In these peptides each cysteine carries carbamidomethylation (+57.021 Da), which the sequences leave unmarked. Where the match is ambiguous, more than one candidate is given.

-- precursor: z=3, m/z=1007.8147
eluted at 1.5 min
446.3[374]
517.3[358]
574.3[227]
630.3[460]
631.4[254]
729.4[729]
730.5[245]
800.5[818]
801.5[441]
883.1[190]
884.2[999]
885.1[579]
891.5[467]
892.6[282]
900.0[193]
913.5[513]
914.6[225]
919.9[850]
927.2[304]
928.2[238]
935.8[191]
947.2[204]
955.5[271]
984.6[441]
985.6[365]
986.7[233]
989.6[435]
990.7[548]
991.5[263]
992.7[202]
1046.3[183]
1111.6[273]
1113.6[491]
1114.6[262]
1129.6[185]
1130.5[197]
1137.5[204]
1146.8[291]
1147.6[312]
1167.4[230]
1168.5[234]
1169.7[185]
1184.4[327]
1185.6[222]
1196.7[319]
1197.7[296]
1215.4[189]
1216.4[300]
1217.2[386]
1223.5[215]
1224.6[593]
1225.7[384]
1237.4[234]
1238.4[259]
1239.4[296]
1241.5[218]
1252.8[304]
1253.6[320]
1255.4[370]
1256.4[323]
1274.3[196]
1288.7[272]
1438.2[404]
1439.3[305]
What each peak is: no assignments
Best candidate: no reliable match

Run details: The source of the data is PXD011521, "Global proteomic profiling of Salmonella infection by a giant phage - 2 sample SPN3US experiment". Digestion protease: trypsin. Data acquired on LTQ Orbitrap Velos. Fragments were measured at unit resolution, so match them within 0.5 m/z.